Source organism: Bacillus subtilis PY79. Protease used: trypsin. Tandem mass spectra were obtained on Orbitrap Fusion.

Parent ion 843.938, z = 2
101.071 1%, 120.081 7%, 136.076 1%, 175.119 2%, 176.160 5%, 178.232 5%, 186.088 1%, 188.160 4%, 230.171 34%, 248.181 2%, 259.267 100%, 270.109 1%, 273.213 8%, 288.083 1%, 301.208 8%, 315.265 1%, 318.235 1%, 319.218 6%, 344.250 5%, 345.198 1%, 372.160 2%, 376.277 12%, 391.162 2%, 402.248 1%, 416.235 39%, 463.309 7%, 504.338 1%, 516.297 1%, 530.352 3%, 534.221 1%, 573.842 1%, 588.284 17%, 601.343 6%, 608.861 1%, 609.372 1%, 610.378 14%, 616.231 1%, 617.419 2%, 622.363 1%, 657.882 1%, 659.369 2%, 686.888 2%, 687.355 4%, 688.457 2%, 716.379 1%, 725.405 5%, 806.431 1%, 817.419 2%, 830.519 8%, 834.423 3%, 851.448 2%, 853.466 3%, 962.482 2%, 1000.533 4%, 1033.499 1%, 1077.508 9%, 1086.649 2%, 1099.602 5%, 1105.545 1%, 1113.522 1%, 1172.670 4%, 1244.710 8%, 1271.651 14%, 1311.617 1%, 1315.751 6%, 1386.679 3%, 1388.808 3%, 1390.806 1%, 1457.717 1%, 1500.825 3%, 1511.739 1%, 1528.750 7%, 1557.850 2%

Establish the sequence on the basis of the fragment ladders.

The precursor is at m/z 843.938, its charge is 2+, and its neutral mass is 1685.861 Da.

Series: y; read from: C-terminus; start: water plus a proton (19.018):
y1 376.277: +357.259 = K(+229.16)
y2 463.309: +87.032 = S
y3 610.378: +147.069 = F
y4 725.405: +115.027 = D
y5 853.466: +128.061 = Q
y6 1000.533: +147.067 = F
y7 1099.602: +99.069 = V
y9 1271.651: +172.049 = a gap that may be D + G (this step gives no order)
y10 1386.679: +115.028 = D
Delta (MH+ - last y): 300.19 = A with the terminal +229.16

Start at 1.007 (a proton) and follow the b series from the N-terminus:
b1 301.208: +300.201 = A with the terminal +229.16
b2 416.235: +115.027 = D
b4 588.284: +172.049 = a gap that may be D + G (this step gives no order)
b5 687.355: +99.071 = V
b6 834.423: +147.068 = F
b7 962.482: +128.059 = Q
b8 1077.508: +115.026 = D
b10 1311.617: +234.109 = a gap that may be A + Y, or F + S, or H + P (this step gives no order)
End of the b ladder to MH+ - H2O: 357.24 = K(+229.16)

Partial sequence: (tmt)-AD[gap 172.049]VFQDFSK(tmt).

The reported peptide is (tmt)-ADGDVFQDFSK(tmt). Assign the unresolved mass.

172.049 = GD (calculated 172.048)
The whole peptide comes to 1685.867 Da, against 1685.861 measured.

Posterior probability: 0.99
Fragment assignments: 101.071 [Q immonium], 120.081 [F immonium], 230.171 [cleaved tag], 273.213 [a1], 288.083 [int. DGD], 301.208 [b1], 376.277 [y1], 391.162 [int. FQD], 416.235 [b2], 463.309 [y2], 588.284 [b4], 610.378 [y3], 687.355 [b5], 725.405 [y4], 806.431 [a6], 834.423 [b6], 853.466 [y5], 962.482 [b7], 1000.533 [y6], 1077.508 [b8], 1099.602 [y7], 1271.651 [y9], 1311.617 [b10], 1386.679 [y10]